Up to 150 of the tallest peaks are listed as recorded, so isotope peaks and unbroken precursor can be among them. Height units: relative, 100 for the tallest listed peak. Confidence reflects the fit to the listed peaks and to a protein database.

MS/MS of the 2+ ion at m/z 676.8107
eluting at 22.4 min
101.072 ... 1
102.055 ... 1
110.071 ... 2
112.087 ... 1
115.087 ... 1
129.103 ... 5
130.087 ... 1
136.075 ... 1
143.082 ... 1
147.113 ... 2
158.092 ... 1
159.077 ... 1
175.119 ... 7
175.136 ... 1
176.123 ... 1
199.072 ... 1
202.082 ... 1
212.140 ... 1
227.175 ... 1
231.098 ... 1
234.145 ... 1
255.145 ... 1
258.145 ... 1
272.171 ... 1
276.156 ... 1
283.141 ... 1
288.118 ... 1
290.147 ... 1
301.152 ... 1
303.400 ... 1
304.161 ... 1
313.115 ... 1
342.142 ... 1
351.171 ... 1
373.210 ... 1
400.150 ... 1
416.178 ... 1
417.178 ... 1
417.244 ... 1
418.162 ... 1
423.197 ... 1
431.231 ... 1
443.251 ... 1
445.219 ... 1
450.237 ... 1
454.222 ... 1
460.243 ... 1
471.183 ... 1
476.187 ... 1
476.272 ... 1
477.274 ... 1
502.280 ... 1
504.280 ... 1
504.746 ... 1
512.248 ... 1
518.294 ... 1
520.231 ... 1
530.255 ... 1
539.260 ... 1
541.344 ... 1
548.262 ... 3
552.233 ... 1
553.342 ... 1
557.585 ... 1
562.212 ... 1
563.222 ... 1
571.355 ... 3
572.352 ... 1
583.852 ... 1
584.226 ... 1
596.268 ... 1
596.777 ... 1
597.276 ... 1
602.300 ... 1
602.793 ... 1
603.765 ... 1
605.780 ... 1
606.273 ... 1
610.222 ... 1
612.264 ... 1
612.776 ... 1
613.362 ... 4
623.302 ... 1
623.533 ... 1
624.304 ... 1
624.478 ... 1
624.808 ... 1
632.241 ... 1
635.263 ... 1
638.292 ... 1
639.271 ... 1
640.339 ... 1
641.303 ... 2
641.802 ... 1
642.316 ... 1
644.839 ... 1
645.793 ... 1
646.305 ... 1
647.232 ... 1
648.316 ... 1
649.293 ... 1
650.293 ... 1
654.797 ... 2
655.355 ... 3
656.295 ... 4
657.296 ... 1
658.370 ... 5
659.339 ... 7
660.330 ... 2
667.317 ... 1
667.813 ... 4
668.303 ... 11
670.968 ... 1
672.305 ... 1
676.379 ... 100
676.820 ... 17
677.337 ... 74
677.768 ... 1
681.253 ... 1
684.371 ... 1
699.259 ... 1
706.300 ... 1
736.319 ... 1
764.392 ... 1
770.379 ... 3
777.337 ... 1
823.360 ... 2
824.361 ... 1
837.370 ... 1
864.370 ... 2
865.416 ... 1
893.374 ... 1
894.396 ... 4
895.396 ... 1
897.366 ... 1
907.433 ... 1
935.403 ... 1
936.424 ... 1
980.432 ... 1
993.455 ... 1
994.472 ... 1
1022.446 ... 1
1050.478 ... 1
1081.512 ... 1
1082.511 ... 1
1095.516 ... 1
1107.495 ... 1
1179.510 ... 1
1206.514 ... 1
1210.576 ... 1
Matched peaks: y1+ +R at 175.119, y5+ at 649.293, y6+ +S at 736.319, y7+ +S at 823.360, y8+ +A at 894.396, y9+ +V at 993.455, y10+ +G at 1050.478, y11+ +G at 1107.495, b2+ +TG at 159.077, b7+ at 530.255, y1-NH3+ at 158.092, b5-H2O+ at 342.142, b7-H2O+ at 512.248, precursor-H2O++ at 667.813, precursor-NH3++ at 668.303, int(GSG) at 202.082, int(VAS) at 258.145, int(SGGV) at 301.152, Imm-R-NH3 at 112.087, y1+ M+1 at 176.123, y5+ M+1 at 650.293, y7+ M+1 at 824.361, y8+ M+1 at 895.396
Call: TGSGGVASSSE(+57.02)SNR (more likely than not, 70%)

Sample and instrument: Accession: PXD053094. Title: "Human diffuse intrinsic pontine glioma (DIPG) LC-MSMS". Taxon: Homo sapiens. Conditions of this sample: material: anti-Flag immunoprecipitate from whole-cell lysate; extract: Flag affinity pull-down, SDS-PAGE gel bands. Cleaved with trypsin. Mass spectrometer: Q Exactive HF. Fragmentation method: HCD.